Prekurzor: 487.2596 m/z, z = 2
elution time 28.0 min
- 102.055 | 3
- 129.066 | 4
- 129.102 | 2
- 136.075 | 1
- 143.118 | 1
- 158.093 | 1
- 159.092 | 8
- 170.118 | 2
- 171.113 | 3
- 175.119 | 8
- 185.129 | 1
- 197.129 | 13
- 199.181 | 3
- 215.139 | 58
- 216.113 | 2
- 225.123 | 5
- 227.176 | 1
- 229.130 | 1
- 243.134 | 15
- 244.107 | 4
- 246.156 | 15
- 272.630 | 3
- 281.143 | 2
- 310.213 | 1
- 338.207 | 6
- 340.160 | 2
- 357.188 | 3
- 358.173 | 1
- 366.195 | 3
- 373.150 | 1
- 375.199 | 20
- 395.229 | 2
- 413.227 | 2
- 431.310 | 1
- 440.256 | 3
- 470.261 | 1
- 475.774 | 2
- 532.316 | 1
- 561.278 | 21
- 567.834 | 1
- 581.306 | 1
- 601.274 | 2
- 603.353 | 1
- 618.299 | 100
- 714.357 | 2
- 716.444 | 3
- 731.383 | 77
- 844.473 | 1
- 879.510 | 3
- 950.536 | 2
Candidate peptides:
1) EILGWEAR (prob. 0.99)
Calculated mass: 972.5029 Da
Precursor error: +1.8 ppm
Bonds covered: 7 of 7
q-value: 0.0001
Measured neutral mass: 972.505 Da
Residues the ladder does not order: none
Peak labels: {"a1": 102.055, "internal LG-CO": 143.118, "y1-NH3": 158.093, "W immonium": 159.092, "internal LG": 171.113, "y1": 175.119, "internal IL-CO": 199.181, "a2": 215.139, "internal GW-CO": 216.113, "b2-H2O": 225.123, "internal IL": 227.176, "y2-NH3": 229.130, "b2": 243.134, "internal GW": 244.107, "y2": 246.156, "y4-NH3++": 272.630, "y4++": 281.143, "b3-H2O": 338.207, "y3-H2O": 357.188, "y3-NH3": 358.173, "y6++": 366.195, "internal GWE": 373.150, "y3": 375.199, "b4-H2O": 395.229, "y4": 561.278, "b5-H2O": 581.306, "y5-NH3": 601.274, "y5": 618.299, "y6-NH3": 714.357, "y6": 731.383, "y7": 844.473}

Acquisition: Biological source: Akkermansia muciniphila ATCC BAA-835. Experimental condition: strain: MucT (ATCC BAA-835); material: cells; medium: basal medium; treatment: vehicle control; time: 21 h. Protein digestion was performed with trypsin. Which instrument and fragmentation? Orbitrap Exploris 480 and HCD.